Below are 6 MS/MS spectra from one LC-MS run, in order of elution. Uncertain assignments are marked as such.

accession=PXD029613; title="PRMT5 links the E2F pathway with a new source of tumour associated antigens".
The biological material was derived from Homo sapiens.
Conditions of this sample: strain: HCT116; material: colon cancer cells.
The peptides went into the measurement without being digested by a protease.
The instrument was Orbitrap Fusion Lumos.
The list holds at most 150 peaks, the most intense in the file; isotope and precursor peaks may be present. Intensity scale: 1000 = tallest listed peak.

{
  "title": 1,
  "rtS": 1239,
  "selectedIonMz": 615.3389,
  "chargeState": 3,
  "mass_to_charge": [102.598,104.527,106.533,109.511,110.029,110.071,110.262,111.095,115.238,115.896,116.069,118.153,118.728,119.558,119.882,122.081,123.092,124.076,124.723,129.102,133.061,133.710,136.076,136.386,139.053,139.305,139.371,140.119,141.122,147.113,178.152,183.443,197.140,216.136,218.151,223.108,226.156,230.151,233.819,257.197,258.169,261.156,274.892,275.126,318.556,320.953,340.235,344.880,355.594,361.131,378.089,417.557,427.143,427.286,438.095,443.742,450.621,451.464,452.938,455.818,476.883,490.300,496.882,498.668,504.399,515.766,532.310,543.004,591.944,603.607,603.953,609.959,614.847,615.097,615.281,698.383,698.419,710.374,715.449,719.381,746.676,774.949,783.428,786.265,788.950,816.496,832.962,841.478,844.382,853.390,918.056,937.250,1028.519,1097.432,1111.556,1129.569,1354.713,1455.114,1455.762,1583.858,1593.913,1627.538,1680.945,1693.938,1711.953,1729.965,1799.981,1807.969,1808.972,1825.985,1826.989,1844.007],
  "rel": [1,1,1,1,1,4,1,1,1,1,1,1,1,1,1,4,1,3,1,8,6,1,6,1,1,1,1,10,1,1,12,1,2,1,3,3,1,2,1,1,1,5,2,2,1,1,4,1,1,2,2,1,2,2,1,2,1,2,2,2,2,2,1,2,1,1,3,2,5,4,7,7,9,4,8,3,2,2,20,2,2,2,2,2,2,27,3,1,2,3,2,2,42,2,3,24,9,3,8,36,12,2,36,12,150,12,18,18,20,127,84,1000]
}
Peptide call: YSSKRKYDTPKTKKN (90%)
Mass error: -0.2 ppm
Organism: Homo sapiens
Neutral mass: 1842.995 Da
Ion assignments: 133.061 (y1), 136.076 (Imm-Y), 223.108 (a2), 261.156 (y2), 490.300 (y4), 698.419 (y6-NH3), 715.449 (y6), 719.381 (b12-H2O(2+)), 783.428 (b13-H2O(2+)), 788.950 (y13-NH3(2+)), 816.496 (y7), 1028.519 (b8), 1111.556 (b9-H2O), 1129.569 (b9), 1354.713 (b11), 1455.762 (b12), 1583.858 (b13), 1593.913 (y13), 1680.945 (y14), 1693.938 (b14-H2O), 1711.953 (b14), 1844.007 (precursor)

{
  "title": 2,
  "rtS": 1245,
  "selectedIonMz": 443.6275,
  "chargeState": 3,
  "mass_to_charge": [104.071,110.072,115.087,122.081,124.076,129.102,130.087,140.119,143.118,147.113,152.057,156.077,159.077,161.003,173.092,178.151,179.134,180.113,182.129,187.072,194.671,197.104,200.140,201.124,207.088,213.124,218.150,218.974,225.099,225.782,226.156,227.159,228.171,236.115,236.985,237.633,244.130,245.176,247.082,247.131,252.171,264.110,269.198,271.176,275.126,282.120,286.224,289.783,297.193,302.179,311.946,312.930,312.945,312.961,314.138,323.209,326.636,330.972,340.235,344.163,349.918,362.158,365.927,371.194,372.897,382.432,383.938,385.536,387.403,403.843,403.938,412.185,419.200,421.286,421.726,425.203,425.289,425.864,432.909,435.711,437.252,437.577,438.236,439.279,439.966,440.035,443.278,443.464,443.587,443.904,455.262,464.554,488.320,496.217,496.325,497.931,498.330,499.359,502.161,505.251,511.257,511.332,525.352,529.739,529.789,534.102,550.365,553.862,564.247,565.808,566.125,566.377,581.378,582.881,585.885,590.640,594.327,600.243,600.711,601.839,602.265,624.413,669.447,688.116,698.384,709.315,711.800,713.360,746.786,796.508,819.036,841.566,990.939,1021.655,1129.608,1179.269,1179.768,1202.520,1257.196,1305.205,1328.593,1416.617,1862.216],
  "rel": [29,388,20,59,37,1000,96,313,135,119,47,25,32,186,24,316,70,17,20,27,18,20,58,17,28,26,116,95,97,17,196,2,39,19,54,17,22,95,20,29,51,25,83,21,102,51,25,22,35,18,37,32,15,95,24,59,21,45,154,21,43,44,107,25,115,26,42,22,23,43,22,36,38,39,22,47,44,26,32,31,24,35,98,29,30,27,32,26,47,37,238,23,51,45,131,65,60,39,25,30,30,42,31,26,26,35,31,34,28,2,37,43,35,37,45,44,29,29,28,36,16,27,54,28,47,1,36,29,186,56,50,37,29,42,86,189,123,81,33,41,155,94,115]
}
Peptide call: no peptide assigned
Neutral mass: 1327.861 Da

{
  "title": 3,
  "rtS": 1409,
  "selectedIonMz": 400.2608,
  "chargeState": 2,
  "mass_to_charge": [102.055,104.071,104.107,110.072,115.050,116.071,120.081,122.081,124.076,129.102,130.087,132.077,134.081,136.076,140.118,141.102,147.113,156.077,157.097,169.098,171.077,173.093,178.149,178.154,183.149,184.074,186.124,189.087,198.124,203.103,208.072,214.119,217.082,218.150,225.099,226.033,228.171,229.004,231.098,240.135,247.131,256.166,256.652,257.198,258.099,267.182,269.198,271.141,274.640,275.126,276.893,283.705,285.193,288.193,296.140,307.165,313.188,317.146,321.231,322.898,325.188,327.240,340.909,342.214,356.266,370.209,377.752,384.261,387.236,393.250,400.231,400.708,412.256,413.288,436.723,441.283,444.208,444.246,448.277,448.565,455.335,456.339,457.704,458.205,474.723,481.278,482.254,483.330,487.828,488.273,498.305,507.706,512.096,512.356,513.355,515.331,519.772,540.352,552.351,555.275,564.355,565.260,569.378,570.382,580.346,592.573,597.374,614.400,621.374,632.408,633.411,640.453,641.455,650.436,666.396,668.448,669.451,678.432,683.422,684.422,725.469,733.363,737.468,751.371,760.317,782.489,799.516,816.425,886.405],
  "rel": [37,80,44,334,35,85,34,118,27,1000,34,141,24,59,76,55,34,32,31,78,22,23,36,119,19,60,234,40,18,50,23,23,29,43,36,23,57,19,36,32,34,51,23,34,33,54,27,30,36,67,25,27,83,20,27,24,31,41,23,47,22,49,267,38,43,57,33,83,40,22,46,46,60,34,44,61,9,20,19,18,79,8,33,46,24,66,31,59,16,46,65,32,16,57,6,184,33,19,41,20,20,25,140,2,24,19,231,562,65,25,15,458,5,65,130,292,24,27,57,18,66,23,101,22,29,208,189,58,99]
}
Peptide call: GKVKVGVN-[Amidated] (95%)
Mass error: -0.7 ppm
Organism: Homo sapiens
Neutral mass: 798.507 Da
Ion assignments: 115.050 (y1-NH3), 132.077 (y1), 169.098 (b2-NH3), 186.124 (b2), 214.119 (y2-NH3), 256.166 (VGV internal), 257.198 (a3), 267.182 (b3-H2O), 271.141 (y3-NH3), 285.193 (b3), 327.240 (VKV internal), 356.266 (KVK internal), 370.209 (y4-NH3), 384.261 (VKVG internal), 387.236 (y4), 413.288 (b4), 455.335 (KVKV internal), 456.339 (KVKV internal 13C), 498.305 (y5-NH3), 512.356 (b5), 513.355 (b5 13C), 515.331 (y5), 552.351 (b6-NH3), 569.378 (b6), 570.382 (b6 13C), 597.374 (y6-NH3), 614.400 (y6), 640.453 (a7), 641.455 (a7 13C), 650.436 (b7-H2O), 668.448 (b7), 669.451 (b7 13C), 725.469 (y7-NH3), 799.516 (precursor)

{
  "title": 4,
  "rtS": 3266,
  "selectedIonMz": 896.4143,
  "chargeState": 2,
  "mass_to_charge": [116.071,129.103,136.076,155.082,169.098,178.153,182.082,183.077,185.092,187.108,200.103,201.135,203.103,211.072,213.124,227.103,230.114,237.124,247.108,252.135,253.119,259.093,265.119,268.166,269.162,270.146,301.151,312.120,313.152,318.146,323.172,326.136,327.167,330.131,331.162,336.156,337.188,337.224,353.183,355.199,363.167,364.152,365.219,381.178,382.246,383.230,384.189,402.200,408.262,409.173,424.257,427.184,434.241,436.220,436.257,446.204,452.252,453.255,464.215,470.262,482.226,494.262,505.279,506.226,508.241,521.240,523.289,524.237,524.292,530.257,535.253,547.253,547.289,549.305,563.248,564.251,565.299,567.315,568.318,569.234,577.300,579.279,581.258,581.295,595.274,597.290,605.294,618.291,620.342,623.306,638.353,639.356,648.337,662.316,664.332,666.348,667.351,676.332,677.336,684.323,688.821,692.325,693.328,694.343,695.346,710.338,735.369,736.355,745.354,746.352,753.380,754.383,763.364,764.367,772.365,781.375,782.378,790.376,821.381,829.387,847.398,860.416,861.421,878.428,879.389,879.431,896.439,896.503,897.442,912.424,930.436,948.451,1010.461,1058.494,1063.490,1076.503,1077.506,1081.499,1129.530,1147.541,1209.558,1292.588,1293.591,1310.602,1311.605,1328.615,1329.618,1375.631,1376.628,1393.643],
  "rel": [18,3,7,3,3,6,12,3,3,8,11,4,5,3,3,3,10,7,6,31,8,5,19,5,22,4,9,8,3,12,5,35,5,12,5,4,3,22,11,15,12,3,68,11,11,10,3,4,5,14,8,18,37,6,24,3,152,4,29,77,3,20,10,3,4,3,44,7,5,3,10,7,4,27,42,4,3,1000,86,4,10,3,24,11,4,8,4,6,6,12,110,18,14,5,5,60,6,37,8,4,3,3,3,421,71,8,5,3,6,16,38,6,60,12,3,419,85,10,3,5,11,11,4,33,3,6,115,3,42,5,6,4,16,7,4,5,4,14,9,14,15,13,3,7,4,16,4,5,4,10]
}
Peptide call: YTAQPTQGYAQTTQAY (90%)
Mass error: +1.6 ppm
Organism: Homo sapiens
Neutral mass: 1790.814 Da
Ion assignments: 136.076 (Imm-Y), 182.082 (y1), 237.124 (a2), 247.108 (b2-H2O), 253.119 (y2), 265.119 (b2), 318.146 (b3-H2O), 336.156 (b3), 363.167 (y3-H2O), 364.152 (y3-NH3), 381.178 (y3), 436.220 (a4), 446.204 (b4-H2O), 464.215 (b4), 482.226 (y4), 662.316 (b6), 772.365 (b7-H2O), 790.376 (b7), 829.387 (b8-H2O), 847.398 (b8), 1010.461 (b9), 1063.490 (b10-H2O), 1081.499 (b10), 1209.558 (b11), 1292.588 (b12-H2O), 1293.591 (b12-H2O 13C), 1310.602 (b12), 1311.605 (b12 13C), 1328.615 (y12), 1329.618 (y12 13C), 1393.643 (b13-H2O)

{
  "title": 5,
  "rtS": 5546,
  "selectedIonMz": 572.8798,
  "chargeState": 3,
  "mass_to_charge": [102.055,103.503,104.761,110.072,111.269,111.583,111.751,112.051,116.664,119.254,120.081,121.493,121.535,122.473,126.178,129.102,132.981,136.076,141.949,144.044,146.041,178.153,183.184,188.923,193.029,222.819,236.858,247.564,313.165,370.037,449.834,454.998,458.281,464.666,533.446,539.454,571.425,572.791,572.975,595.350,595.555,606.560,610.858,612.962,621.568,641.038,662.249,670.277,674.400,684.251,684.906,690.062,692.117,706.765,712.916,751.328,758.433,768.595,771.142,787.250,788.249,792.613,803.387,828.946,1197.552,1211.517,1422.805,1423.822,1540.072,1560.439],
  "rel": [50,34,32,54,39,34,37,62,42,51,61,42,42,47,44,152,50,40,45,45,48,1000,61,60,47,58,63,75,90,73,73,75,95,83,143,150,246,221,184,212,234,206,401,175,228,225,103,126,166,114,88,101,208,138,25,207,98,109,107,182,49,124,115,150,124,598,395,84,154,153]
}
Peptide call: no peptide assigned
Neutral mass: 1715.618 Da

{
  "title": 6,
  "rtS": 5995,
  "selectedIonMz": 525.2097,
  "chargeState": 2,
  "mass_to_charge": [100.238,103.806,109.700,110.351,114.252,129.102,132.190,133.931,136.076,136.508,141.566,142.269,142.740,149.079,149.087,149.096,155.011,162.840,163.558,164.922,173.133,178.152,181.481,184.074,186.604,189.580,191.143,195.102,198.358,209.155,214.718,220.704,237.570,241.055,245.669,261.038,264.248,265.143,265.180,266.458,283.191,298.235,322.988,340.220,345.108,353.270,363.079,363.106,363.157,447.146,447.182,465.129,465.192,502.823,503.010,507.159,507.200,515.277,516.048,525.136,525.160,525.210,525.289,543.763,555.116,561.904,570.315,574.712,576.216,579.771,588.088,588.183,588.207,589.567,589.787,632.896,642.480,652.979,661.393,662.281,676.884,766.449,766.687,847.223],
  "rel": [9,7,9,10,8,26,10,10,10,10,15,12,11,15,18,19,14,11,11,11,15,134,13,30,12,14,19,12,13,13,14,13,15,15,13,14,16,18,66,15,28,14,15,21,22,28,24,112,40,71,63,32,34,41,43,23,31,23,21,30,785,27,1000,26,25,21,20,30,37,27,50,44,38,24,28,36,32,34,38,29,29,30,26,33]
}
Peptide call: not identified
Neutral mass: 1048.405 Da